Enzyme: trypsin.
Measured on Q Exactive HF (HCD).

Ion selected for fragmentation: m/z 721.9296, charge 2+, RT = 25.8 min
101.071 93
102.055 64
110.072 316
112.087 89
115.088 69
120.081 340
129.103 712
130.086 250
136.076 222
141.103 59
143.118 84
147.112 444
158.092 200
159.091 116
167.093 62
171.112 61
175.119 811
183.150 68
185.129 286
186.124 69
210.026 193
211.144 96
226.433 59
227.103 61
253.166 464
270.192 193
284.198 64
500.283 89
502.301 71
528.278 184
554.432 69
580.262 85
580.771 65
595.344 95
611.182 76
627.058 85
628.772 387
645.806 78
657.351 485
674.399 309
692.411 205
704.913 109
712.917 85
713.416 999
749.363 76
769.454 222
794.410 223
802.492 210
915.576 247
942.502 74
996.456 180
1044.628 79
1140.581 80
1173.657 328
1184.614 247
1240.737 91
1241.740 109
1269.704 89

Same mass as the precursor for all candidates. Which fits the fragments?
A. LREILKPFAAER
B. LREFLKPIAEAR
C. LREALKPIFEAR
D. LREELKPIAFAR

LREELKPIAFAR, option D.

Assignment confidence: almost certain, 99%
Ions assigned:
y1	175.12
y6	674.40
y7	802.49
y8	915.58
y9	1044.63
y10	1173.66
b2	270.19
b4	528.28
b6	769.45
y1-NH3	158.09
b2-NH3	253.17
a4	500.28
p-H2O 2+	712.92
p-NH3 2+	713.42
int PI-CO	183.15
int IA	185.13
int PI	211.14
immonium E	102.06
immonium R-NH3	112.09
immonium F	120.08